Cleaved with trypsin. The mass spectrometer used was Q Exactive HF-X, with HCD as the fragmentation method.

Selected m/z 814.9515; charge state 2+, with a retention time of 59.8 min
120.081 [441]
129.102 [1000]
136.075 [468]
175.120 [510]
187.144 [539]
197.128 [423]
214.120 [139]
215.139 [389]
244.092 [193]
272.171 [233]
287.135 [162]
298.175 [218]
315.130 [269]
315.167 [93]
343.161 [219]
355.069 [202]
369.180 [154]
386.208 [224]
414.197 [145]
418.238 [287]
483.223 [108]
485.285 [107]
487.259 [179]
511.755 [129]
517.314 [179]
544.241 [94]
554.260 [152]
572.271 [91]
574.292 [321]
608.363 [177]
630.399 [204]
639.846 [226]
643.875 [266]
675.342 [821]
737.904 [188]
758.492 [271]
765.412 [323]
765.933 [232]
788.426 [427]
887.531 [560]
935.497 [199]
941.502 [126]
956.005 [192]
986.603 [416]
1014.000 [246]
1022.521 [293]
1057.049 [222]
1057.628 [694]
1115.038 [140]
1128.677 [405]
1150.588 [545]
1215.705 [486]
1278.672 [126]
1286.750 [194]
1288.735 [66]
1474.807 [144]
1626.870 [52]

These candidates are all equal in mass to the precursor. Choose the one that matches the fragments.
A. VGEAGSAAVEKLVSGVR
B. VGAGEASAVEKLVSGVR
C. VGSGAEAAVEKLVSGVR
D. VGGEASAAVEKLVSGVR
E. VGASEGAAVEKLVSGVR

The answer is D. b and y ions matched in the spectrum: 14 for A, 13 for B, 11 for C, 18 for D and 12 for E.

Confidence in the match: 99%
Interpreted peaks: 129.10 a2; 1057.63 y10; 887.53 y8; 175.12 y1; 1215.71 y12; 986.60 y9; 1128.68 y11; 765.41 y16^2; 418.24 y4; 758.49 y7; 315.13 internal GGEA; 643.88 y13^2; 386.21 a5; 343.16 b4; 630.40 y6; 1286.75 y13; 244.09 internal GGE; 517.31 y5; 608.36 y12^2; 554.26 b7-H2O; 414.20 b5; 214.12 b3; 483.22 b6-H2O; 485.29 y9-NH3^2; 315.17 a4; 572.27 b7